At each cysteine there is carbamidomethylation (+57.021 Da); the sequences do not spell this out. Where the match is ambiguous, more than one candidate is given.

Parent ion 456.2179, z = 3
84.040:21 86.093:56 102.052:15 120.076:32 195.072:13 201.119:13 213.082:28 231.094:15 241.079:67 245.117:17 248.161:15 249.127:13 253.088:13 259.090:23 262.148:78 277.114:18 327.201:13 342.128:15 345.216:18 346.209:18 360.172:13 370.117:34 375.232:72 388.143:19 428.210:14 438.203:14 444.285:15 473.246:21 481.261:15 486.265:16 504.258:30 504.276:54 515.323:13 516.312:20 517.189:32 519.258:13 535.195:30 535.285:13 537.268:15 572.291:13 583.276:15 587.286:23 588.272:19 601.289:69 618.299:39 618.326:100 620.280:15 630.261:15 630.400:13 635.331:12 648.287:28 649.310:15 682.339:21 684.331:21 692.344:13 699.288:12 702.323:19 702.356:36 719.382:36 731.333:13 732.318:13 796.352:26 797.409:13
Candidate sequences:
1. EEEFLTNELSR	0.99
Modified residues: none; Monoisotopic mass: 1365.6412 Da; Matched intensity: 45%; Bond coverage: 8 of 10; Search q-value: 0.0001; From protein: Coiled-coil domain-containing protein 6 (CCDC6, Q16204); Protein positions: 137-147; Species: Homo sapiens; Precursor neutral mass: 1365.632 Da
Interpreted peaks:
231.094: a2
241.079: b2-H2O
259.090: b2
262.148: y2
375.232: y3
388.143: b3
481.261: y8-H2O++
486.265: y4-H2O
504.276: y4
517.189: b4-H2O
535.195: b4
601.289: y5-NH3
618.326: y5
648.287: b5
702.356: y6-NH3
719.382: y6
731.333: b6-H2O

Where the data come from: Source species: Homo sapiens. Sample details: strain: induced pluripotent stem cell line 606A1, passage 46; material: cell lysate. enzyme=trypsin. Instrument of acquisition: TripleTOF 5600.